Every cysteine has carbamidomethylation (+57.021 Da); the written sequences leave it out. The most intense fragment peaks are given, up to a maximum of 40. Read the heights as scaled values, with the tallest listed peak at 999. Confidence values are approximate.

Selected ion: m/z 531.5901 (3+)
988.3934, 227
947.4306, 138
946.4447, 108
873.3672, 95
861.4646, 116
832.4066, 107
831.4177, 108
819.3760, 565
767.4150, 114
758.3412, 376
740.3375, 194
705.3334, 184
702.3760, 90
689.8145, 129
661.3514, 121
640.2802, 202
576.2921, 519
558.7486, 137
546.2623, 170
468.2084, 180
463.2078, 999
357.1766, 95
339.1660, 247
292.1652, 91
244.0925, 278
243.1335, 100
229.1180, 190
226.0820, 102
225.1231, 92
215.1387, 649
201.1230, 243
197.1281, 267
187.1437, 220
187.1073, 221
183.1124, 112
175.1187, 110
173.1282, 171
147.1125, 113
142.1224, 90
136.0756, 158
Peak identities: 175.1187 y1 | 546.2623 y5 | 758.3412 y7 | 873.3672 y8 | 988.3934 y9 | 558.7486 y10^2 | 640.2802 y11^2 | 689.8145 y12^2 | 740.3375 y13^2 | 215.1387 b2 | 197.1281 b2-H2O | 702.3760 b6-H2O | 187.1437 a2 | 136.0756 immonium Y
Best candidate: ITVYKDDPDAENGR, secure
Calculated mass: 1591.7478 Da
Mass error: +0.4 ppm
Neutral mass: 1591.748 Da

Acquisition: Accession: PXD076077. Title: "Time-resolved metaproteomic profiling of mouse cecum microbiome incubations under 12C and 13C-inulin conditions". Enzyme: trypsin. Instrument: Orbitrap Fusion; fragmentation: HCD.